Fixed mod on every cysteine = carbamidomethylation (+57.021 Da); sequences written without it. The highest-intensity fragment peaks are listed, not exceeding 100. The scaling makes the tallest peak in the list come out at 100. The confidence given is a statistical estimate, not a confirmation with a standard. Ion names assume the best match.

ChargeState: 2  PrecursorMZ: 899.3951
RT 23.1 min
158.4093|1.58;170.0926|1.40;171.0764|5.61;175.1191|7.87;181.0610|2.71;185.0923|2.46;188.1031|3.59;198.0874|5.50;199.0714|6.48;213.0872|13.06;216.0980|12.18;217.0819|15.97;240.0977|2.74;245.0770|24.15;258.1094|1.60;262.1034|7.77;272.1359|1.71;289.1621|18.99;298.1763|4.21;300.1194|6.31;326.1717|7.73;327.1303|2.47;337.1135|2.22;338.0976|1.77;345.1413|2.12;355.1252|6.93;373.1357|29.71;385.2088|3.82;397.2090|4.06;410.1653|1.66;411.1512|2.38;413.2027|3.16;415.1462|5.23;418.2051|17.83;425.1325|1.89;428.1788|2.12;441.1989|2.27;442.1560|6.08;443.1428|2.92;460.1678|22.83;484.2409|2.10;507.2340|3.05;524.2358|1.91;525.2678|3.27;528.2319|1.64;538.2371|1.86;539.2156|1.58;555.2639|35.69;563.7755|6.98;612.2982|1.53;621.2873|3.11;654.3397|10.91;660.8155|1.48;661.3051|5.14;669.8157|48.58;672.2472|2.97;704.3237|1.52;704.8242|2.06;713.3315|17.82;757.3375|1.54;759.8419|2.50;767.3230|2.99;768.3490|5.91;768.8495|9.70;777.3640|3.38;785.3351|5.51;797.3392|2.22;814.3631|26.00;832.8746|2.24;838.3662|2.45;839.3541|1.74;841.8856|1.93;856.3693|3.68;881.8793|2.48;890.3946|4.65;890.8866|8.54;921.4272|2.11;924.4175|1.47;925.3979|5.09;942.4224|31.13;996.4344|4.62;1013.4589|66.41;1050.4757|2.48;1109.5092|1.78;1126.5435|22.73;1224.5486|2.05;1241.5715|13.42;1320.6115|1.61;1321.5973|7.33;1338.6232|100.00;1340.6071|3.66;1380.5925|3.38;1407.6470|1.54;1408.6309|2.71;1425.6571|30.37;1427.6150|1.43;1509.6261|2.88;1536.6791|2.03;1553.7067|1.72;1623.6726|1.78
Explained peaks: y(1) 175.1191; int SP 185.0923; int QS-CO 188.1031; int QS-H2O 198.0874; int PD 213.0872; int QS 216.0980; a(2) 217.0819; int EQ-H2O 240.0977; b(2) 245.0770; int EQ 258.1094; y(2)-NH3 272.1359; y(2) 289.1621; int SPD 300.1194; int PDI 326.1717; a(3) 345.1413; b(3)-H2O 355.1252; b(3) 373.1357; int PDIA 397.2090; int SPDI 413.2027; y(3) 418.2051; int QSPD 428.1788; b(4)-H2O 442.1560; b(4)-NH3 443.1428; b(4) 460.1678; y(8)^2+ 507.2340; int PDIAQ 525.2678; y(4)-NH3 538.2371; b(5)-H2O 539.2156; y(4) 555.2639; y(9)^2+ 563.7755; y(10)^2+ 621.2873; y(11)-H2O^2+ 660.8155; y(11)-NH3^2+ 661.3051; y(11)^2+ 669.8157; b(6) 672.2472; y(12)-H2O^2+ 704.3237; y(12)-NH3^2+ 704.8242; y(12)^2+ 713.3315; a(7) 757.3375; b(7)-H2O 767.3230; y(13)-H2O^2+ 768.3490; y(13)-NH3^2+ 768.8495; y(13)^2+ 777.3640; b(7) 785.3351; y(6)-NH3 797.3392; y(6) 814.3631; y(14)-H2O^2+ 832.8746; b(8)-H2O 838.3662; y(14)^2+ 841.8856; b(8) 856.3693; p-H2O^2+ 890.3946; p-NH3^2+ 890.8866; y(7)-H2O 924.4175; y(7)-NH3 925.3979; y(7) 942.4224; y(8)-NH3 996.4344; y(8) 1013.4589; y(9)-NH3 1109.5092; y(9) 1126.5435; y(10)-NH3 1224.5486; y(10) 1241.5715; y(11)-H2O 1320.6115; y(11)-NH3 1321.5973; y(11) 1338.6232; b(12) 1380.5925; y(12)-H2O 1407.6470; y(12)-NH3 1408.6309; y(12) 1425.6571; b(13) 1509.6261; y(13)-NH3 1536.6791; y(13) 1553.7067; b(14) 1623.6726
Proposed sequence: DEQSPDIAQCVHENR (prob. 99%)
Molecular formula: C71H112N24O29S
Theoretical neutral mass: 1796.7748 Da
Error: +0.5 ppm
Bond coverage: 13 of 14
Observed mass: 1796.776 Da
Stretches of unproven order: C10-V11

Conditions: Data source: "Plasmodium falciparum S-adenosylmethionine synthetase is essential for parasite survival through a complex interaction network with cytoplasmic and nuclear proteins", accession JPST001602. Sample conditions: organism: Plasmodium falciparum; strain: NF54; extract: streptavidin pull-down of biotinylated proteins; method: nanoLC-MS/MS Orbitrap Exploris 480 DDA positive mode. The peptides result from digestion with trypsin. Note that fragmentation was by HCD.